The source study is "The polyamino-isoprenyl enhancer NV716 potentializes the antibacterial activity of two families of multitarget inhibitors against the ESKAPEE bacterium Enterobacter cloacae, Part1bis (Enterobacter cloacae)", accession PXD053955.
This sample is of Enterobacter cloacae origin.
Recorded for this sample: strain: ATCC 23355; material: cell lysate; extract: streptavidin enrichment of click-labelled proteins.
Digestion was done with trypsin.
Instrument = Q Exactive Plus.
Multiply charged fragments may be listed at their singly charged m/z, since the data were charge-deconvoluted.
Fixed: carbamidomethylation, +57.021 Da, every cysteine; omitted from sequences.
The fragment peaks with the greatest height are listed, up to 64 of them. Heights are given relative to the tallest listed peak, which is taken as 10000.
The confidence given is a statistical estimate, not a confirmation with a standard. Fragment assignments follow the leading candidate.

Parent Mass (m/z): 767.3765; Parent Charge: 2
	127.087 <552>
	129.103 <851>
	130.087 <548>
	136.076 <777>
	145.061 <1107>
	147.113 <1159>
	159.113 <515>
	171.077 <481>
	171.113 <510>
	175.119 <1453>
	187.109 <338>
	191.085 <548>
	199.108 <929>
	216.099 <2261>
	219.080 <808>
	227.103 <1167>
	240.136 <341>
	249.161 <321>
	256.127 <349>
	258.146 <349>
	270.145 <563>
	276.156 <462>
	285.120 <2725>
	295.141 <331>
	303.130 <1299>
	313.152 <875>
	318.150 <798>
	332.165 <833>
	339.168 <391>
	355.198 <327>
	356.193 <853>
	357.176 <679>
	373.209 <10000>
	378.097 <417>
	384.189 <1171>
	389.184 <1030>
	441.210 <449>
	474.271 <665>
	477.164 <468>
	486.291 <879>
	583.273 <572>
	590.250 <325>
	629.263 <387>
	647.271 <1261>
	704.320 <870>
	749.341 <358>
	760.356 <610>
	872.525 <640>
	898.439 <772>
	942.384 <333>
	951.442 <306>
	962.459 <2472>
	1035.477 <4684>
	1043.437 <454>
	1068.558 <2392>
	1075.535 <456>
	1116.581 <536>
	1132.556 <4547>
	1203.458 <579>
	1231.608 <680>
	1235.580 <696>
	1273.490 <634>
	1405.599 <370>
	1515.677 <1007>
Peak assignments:
* 147.113 = y1 +K
* 276.156 = y2 +E
* 373.209 = y3 +P
* 486.291 = y4 +I
* 962.459 = y8
* 1075.535 = y9 +I
* 1132.556 = y10 +G
* 145.061 = b2 +SG
* 216.099 = b3 +A
* 303.130 = b4 +S
* 129.103 = y1-H2O
* 130.087 = y1-NH3
* 258.146 = y2-H2O
* 355.198 = y3-H2O
* 1068.558 = y10-CH4SO
* 285.120 = b4-H2O
* 384.189 = b5-H2O
* 441.210 = b6-H2O
* 159.113 = internal SV-CO
* 171.113 = internal GI
* 187.109 = internal SV
* 199.108 = internal PE-CO
* 227.103 = internal PE
* 378.097 = internal DDM(ox)
* 477.164 = internal DDM(ox)V
Putative peptide: SGASVGIDDM(ox)VIPEK
Certainty: 99%
Modifications: oxidation on M10
Calculated monoisotopic mass: 1532.7392 Da
Precursor mass error: -0.5 ppm
Intensity explained: 57%
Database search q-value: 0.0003
From protein: DNA-directed RNA polymerase subunit beta' (rpoC, A0A7H8UAG5)
Residues: 635-649
Protein's organism: Enterobacter cloacae
Order taken from the database: S1-G2, D8-V11